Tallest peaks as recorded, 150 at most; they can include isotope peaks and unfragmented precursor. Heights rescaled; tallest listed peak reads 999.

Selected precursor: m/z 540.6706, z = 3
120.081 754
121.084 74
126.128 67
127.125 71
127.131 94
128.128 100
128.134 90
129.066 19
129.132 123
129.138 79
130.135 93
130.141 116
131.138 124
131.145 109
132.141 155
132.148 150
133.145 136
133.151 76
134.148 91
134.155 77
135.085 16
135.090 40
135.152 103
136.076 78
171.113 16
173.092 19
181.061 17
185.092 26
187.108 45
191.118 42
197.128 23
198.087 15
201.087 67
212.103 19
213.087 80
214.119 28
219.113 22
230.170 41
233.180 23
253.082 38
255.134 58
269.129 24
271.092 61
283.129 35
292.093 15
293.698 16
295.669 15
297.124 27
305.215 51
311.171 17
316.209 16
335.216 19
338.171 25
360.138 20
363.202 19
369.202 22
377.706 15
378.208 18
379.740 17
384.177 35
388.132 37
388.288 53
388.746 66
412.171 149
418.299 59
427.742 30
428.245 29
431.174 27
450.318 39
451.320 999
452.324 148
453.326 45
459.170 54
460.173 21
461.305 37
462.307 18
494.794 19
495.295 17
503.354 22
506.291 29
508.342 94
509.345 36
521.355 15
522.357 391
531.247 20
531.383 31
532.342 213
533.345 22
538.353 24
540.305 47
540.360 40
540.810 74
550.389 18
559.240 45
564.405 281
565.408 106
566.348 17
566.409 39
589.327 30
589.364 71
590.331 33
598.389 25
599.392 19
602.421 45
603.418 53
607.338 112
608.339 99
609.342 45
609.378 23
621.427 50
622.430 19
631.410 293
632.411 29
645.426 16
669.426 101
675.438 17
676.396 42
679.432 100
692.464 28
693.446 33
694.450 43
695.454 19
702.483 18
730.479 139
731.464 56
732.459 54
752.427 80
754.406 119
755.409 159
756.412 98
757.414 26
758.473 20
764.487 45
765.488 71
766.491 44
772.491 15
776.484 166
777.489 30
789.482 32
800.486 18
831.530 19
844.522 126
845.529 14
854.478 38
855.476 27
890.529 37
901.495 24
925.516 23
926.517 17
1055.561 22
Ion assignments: reporter ion (126.128); reporter ion (127.125); reporter ion (127.131); reporter ion (128.128); reporter ion (128.134); reporter ion (129.132); reporter ion (129.138); reporter ion (130.135); reporter ion (130.141); reporter ion (131.138); reporter ion (131.145); reporter ion (132.141); reporter ion (132.148); reporter ion (133.145); reporter ion (133.151); reporter ion (134.148); reporter ion (134.155); reporter ion (135.152); whole tag (305.215); internal-VNP (311.171); y4-H2O^2 (379.740); y4^2 (388.746); b1 (418.299); y1 (451.320); y1 iso1 (452.324); y1 iso2 (453.326); b2 (532.342); b2 iso1 (533.345); y2 (564.405); y2 iso1 (565.408); y2 iso2 (566.409); a3 (603.418); b3 (631.410); b3 iso1 (632.411); y3 (679.432); a4 (702.483); b4 (730.479); y4-H2O (758.473); y4 (776.484); y4 iso1 (777.489); b5 (844.522); b5 iso1 (845.529); y5 (890.529)
Best match: (+304.21)-INVVNPDLK(+304.21), probability 0.99
Precursor error: -0.2 ppm; Explained intensity: 49%; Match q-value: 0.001; Protein: HSPB1-associated protein 1 (Hspbap1, Q8BK58); Protein's organism: Mus musculus; Order not fixed by the main ion series: none

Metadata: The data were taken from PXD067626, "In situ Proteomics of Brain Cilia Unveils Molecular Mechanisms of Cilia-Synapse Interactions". Biological source: Mus musculus. Recorded for this sample: extract: streptavidin-enriched biotinylated proteins; fraction: fraction 7. Protein cleavage by trypsin. Dissociation method: HCD.